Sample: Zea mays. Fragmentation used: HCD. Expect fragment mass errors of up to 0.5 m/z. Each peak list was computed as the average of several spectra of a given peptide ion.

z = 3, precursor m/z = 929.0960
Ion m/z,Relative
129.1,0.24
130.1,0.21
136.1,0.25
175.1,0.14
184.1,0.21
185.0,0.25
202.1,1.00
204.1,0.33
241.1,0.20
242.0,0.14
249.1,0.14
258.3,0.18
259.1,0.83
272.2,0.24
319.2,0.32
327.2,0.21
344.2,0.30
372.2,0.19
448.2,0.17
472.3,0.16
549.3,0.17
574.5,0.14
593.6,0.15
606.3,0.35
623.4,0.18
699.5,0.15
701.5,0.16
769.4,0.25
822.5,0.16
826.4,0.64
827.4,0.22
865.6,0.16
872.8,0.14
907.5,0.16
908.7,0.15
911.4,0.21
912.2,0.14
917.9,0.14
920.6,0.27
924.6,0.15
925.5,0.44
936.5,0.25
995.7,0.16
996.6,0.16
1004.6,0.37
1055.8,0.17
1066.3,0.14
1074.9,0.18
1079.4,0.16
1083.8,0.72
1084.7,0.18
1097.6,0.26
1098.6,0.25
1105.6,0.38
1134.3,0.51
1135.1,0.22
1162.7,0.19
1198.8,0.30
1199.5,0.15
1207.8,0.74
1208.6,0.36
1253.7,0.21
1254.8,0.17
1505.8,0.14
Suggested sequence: NSGIFTGTC[Carbamidomethyl]GTALDHGVTAVGYGTEN[Deamidated]GK (prob. 99%)
Modified residues: carbamidomethylation on C9 and deamidation on N26
Calculated monoisotopic mass: 2784.2661 Da
Bonds covered: 18 of 27
Stretches of unproven order: N1-S2, G7-T8, G10-L13, D14-H15, G16-V17, T18-A19, G27-K28
Peaks accounted for:
  202.1 b2+
  259.1 b3+
  1207.8 y24++
  1083.8 y22++
  826.4 y8+
  1134.3 y23++
  925.5 y9+
  1004.6 y20++
  606.3 y6+
  204.1 y2+
  319.2 y3+
  1198.8 y24-H2O++
  1097.6 y11+
  185.0 b2-NH3+
  136.1 immonium Y
  769.4 y7+
  129.1 y1-H2O+
  827.4 y8+ M+1
  184.1 b2-H2O+
  1253.7 y13+
  241.1 b3-H2O+
  372.2 b4+
  549.3 y5+
  448.2 y4+
  1254.8 y13+ M+1
  907.5 y9-H2O+
  995.7 y20-H2O++ or b10+
  924.6 y19++
  1505.8 y15+